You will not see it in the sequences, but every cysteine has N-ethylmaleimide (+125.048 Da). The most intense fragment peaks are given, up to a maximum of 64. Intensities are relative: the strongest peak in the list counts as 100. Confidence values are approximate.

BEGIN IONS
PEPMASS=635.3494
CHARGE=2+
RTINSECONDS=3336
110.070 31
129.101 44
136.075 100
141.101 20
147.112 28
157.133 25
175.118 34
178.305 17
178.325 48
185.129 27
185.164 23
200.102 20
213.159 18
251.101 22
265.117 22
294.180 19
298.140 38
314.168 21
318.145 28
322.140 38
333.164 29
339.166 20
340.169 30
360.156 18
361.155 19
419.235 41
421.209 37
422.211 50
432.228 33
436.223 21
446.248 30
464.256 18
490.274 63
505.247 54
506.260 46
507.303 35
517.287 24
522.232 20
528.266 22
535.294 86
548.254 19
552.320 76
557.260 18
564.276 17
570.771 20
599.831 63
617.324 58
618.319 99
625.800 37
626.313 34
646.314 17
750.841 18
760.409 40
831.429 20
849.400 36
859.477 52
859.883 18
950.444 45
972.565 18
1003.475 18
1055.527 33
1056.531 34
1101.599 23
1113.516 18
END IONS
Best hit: APELVDVWGRK (prob. 90%)
Modifications: none; Precursor mass error: -2.7 ppm; Intensity explained: 15%; Bond coverage: 6 of 10; Order not shown by the fragments: D6-R10
Peak assignments:
  129.10 y1-H2O
  141.10 a2
  147.11 y1
  298.14 b3
  599.83 y10 2+
  760.41 y6
  859.48 y7
  972.57 y8
  1101.60 y9

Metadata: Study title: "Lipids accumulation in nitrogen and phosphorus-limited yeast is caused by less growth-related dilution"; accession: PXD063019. Species listed for the study: Yarrowia lipolytica and Rhodotorula toruloides. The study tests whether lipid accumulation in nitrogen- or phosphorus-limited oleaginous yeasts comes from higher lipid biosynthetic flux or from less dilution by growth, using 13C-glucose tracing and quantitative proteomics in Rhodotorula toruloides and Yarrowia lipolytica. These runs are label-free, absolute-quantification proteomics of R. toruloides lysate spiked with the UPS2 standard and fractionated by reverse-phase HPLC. Experimental condition: strain: IFO0880; material: cells; method: label-free data-dependent acquisition, Orbitrap Fusion Lumos. Digestion of the proteins employed trypsin. Peptides were fragmented with HCD.